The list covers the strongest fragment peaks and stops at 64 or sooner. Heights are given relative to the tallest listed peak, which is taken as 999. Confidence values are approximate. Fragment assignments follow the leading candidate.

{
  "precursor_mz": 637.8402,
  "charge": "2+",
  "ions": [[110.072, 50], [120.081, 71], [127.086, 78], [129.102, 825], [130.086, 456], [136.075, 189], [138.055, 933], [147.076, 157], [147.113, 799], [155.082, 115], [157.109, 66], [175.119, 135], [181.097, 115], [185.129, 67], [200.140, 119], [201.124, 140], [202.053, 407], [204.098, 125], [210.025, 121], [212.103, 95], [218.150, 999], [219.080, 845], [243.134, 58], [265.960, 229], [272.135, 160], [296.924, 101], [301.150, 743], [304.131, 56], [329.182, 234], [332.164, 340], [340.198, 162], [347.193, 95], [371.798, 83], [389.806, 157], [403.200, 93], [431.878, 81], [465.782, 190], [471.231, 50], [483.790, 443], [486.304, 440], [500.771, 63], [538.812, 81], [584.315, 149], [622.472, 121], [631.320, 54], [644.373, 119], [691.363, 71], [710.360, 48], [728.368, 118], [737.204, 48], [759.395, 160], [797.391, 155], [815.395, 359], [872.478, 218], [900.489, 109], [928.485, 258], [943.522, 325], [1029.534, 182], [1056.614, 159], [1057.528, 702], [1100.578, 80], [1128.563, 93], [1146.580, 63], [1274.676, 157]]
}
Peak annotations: 147.113: y1 +K; 218.150: y2 +A; 347.193: y3 +E; 691.363: y7; 272.135: b2 +RD; 471.231: b4 +QA; 584.315: b5 +I; 728.368: b7 +GS; 815.395: b8 +S; 928.485: b9 +L; 1057.528: b10 +E; 1128.563: b11 +A; 129.102: y1-H2O; 130.086: y1-NH3; 200.140: y2-H2O; 201.124: y2-NH3; 329.182: y3-H2O; 710.360: b7-H2O; 797.391: b8-H2O; 900.489: a9; 1029.534: a10; 1274.676: p
Top candidate: RDQAIGSSLEAK
Confidence: confident, 99%
Elemental formula: C52H91N17O20 | Calculated monoisotopic mass: 1273.6626 Da | Precursor error: +2.5 ppm | Share of listed intensity explained: 43% | Bond coverage: 8 of 11 | Protein match: Isoleucine--tRNA ligase (ileS, Q5N1G1) | Taxon: Synechococcus sp.

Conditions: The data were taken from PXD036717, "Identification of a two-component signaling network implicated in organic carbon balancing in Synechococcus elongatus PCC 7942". Species: Synechococcus elongatus PCC 7942 = FACHB-805. Recorded for this sample: strain: PCC 7942; material: cells; genotype: sucrose export strain (CscB-SPS); extract: streptavidin-enriched biotinylated proteins; comparison: RpaA-APEX2 bait versus parent strain without fusion. The proteins underwent trypsin digestion. Analysis was carried out on Q Exactive. These are deconvoluted peaks, so an ion of higher charge, the precursor included, can appear at its 1+ m/z.